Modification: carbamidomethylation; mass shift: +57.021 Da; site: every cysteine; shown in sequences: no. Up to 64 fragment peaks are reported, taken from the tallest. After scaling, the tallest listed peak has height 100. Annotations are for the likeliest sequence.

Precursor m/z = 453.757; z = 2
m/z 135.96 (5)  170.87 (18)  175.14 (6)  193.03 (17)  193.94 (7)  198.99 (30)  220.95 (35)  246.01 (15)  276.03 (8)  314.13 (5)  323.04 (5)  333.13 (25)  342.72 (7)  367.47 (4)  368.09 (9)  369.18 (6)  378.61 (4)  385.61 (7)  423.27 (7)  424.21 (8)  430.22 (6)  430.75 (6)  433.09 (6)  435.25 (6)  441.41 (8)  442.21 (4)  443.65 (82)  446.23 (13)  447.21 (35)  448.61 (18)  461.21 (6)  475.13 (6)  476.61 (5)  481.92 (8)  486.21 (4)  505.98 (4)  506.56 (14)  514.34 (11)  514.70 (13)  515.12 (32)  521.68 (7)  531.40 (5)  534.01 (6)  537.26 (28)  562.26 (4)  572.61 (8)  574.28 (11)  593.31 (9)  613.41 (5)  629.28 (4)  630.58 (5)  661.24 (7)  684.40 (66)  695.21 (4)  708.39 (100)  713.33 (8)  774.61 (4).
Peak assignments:
y1+ 175.14
y2+ 246.01
y3+ 333.13
y4+ 446.23
y5+ 593.31
y6+ 708.39
b2+ 198.99
b3+ 314.13
b4+ 461.21
b5+ 574.28
b6+ 661.24
Likeliest peptide: VVDFLSAR
Certainty: 0.99
Modified residues: none
Chemical formula: C41H67N11O12
Protein: Dinitrogenase iron-molybdenum cofactor biosynthesis protein (dsmv_0488, S7UTY4)
Observed mass: 905.499 Da
Order not shown by the fragments: none

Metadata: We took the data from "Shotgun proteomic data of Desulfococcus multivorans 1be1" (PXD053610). In terms of species, the sample is from Desulfococcus multivorans DSM 2059. Sample conditions: strain: 1be1 (DSM 2059); material: cells; extract: whole-cell lysate, tryptic digest (soluble proteins, shotgun). Digestion was done with trypsin. Instrument | Bruker Daltonics amaZon series. The fragment scans are low resolution (about ±0.5 m/z).